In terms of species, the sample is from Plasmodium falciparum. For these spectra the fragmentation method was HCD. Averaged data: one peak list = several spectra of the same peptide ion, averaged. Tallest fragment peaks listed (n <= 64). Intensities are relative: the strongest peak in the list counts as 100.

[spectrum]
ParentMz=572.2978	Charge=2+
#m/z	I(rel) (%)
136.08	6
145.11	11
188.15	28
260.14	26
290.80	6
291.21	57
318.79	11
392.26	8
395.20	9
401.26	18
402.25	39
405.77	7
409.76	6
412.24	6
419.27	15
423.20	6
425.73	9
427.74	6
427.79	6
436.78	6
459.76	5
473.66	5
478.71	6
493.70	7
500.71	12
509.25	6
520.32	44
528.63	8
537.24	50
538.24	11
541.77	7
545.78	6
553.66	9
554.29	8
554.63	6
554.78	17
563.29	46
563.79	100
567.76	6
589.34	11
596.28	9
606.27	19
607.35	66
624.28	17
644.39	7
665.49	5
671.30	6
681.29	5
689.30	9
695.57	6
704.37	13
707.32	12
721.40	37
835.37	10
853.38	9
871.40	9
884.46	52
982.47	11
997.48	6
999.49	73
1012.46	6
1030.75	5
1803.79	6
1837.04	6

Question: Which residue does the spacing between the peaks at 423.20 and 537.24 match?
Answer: The gap comes to 114.04. The residue that fits is asparagine (N), residue mass 114.04.

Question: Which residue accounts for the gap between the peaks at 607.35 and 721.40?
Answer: The residue matching the gap of 114.05 is asparagine (N), residue mass 114.04.

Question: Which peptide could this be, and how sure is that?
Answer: (itraq4)-DYNSTQK(itraq4)
Reliability: confident

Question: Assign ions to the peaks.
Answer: 136.08 is immonium Y, 145.11 is intact tag, 260.14 is b1, 291.21 is y1, 395.20 is a2, 401.26 is y2-H2O, 402.25 is y2-NH3, 419.27 is y2, 423.20 is b2, 509.25 is a3, 520.32 is y3, 537.24 is b3, 538.24 is b3 isotope, 563.29 is p-H2O^2, 563.79 is p-NH3^2, 589.34 is y4-H2O, 596.28 is a4, 606.27 is b4-H2O, 607.35 is y4, 624.28 is b4, 704.37 is y5-NH3, 707.32 is b5-H2O, 721.40 is y5, 835.37 is b6-H2O, 853.38 is b6, 884.46 is y6

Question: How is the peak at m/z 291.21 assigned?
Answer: That peak, m/z 291.21, is y1: the last residue (K), charge 1+.